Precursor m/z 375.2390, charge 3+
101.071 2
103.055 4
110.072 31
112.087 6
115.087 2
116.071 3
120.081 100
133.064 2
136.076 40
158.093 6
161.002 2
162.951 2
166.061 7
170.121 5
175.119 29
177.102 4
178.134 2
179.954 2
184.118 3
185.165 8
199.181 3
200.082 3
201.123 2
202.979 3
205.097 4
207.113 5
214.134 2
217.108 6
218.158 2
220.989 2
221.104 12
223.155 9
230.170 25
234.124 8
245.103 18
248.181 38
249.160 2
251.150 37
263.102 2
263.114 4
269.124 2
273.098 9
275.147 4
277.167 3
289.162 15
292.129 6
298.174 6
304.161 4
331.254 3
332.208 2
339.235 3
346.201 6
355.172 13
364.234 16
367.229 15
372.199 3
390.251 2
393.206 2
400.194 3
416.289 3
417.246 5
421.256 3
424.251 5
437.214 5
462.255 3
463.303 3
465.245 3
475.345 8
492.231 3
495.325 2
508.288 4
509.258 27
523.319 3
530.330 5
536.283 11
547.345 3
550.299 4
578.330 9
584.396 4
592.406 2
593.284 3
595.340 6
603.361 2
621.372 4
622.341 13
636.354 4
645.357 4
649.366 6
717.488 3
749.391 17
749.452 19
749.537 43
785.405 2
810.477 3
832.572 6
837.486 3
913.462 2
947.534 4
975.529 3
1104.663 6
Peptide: LHIVDAVK(+229.16)
P(correct): 65%
Not ruled out: other (35%)
Fragment assignments:
ion	m/z
Imm-H	110.072
a2	223.155
intact tag	230.170
b2	251.150
b3	364.234
b4	463.303
y2	475.345
b5	578.330
a6	621.372
b6	649.366

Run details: The specimen is from Staphylococcus aureus. Sample conditions: tmt mix: ticagrelor doses and temperatures (2D thermal proteome profiling). Protease for the digest: trypsin. Instrument used: Q Exactive.